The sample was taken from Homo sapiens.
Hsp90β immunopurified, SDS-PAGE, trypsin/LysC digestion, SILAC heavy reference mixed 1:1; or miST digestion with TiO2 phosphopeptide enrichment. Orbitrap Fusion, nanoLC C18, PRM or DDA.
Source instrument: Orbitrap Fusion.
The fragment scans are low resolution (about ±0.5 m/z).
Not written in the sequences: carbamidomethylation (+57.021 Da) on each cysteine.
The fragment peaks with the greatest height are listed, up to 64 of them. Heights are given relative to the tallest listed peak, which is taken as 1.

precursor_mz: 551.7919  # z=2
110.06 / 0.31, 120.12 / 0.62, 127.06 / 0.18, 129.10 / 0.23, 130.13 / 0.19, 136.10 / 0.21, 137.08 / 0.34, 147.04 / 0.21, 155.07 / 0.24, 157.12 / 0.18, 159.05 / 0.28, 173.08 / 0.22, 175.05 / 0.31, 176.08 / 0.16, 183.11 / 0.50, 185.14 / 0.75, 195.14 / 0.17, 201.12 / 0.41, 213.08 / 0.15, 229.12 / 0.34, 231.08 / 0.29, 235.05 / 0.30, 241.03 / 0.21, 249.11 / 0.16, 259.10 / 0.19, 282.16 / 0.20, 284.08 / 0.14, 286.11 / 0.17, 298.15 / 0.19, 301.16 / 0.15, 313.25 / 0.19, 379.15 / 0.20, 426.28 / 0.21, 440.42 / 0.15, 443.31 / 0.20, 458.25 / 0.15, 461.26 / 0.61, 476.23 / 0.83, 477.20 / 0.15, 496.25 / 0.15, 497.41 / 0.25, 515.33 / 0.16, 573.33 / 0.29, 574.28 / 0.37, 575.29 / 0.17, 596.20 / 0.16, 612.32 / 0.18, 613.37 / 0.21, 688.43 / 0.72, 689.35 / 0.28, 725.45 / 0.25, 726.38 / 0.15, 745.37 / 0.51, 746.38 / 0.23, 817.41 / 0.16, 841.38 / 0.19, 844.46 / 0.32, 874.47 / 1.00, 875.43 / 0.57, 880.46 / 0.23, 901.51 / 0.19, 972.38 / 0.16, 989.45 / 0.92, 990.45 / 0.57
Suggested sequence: LDGENIYIR[Label:13C(6)15N(4)] [0.99]
Molecular formula: C42[13C]6H77N9[15N]4O16
Calculated monoisotopic mass: 1101.5694 Da
Precursor error: -0.1 ppm
Species: Homo sapiens
Residues whose order the peaks leave open: none
Annotation:
136.10  immonium Y
185.14  y1
201.12  a2
229.12  b2
286.11  b3
298.15  y2
443.31  y3-H2O
461.26  y3
574.28  y4
575.29  y4 isotope
688.43  y5
689.35  y5 isotope
817.41  y6
874.47  y7
875.43  y7 isotope
901.51  b8-NH3
989.45  y8
990.45  y8 isotope